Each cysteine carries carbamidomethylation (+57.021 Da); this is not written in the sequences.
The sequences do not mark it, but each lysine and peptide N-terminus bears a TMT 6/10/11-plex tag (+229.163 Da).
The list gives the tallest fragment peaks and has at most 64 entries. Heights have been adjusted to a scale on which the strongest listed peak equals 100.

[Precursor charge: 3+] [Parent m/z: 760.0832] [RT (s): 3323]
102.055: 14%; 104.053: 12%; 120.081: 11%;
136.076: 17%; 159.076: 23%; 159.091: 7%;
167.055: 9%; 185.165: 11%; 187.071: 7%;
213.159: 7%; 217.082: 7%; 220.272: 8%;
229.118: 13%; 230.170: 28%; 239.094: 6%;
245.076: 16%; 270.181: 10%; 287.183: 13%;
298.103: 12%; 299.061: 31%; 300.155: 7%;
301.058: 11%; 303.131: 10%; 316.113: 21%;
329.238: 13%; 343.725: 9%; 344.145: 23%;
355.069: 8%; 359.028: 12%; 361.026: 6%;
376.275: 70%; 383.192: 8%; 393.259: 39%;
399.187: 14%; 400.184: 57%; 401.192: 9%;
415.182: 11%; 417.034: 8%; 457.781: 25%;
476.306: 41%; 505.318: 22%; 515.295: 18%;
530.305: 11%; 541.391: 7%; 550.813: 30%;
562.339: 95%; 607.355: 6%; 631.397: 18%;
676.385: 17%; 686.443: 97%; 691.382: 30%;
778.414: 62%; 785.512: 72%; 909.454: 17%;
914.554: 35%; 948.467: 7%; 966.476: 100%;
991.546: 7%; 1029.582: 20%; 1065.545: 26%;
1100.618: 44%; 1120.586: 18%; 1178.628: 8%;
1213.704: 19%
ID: VFPIVEN(deam)ALVGMSEGEK, probability 99%
PTMs: deamidation on N7
Error: -2.4 ppm
Share of listed intensity explained: 70%
Cleavages seen: 15 of 16
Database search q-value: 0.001
Source protein: Peptidyl-prolyl cis-trans isomerase (DQK91_18360, A0A6P1ZF70)
Location: 42-58
Order not fixed by the main ion series: P3-I4
Assigned peaks: 102.055 -> imm(E) | 104.053 -> imm(M) | 120.081 -> imm(F) | 159.076 -> N(deam)A-28 internal | 185.165 -> IV-28 internal | 187.071 -> N(deam)A internal | 213.159 -> IV internal | 217.082 -> SE internal | 229.118 -> VE internal | 230.170 -> intact tag | 245.076 -> EN(deam) internal | 270.181 -> LVG internal | 298.103 -> EN(deam)A-18 internal | 300.155 -> N(deam)AL internal | 316.113 -> EN(deam)A internal | 329.238 -> b1 | 344.145 -> VEN(deam) internal | 376.275 -> y1 | 415.182 -> VEN(deam)A internal | 476.306 -> b2 | 505.318 -> y2 | 562.339 -> y3 | 686.443 -> b4 | 691.382 -> y4 | 778.414 -> y5 | 785.512 -> b5 | 909.454 -> y6 | 914.554 -> b6 | 948.467 -> y7-18 | 966.476 -> y7 | 1029.582 -> b7 | 1065.545 -> y8 | 1100.618 -> b8 | 1178.628 -> y9 | 1213.704 -> b9

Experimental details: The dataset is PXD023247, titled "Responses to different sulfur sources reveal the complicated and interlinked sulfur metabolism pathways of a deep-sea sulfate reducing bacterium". Organism of origin: Oceanidesulfovibrio marinus. Digestion: trypsin. The fragmentation method was HCD, and the measurements were made on Q Exactive Plus.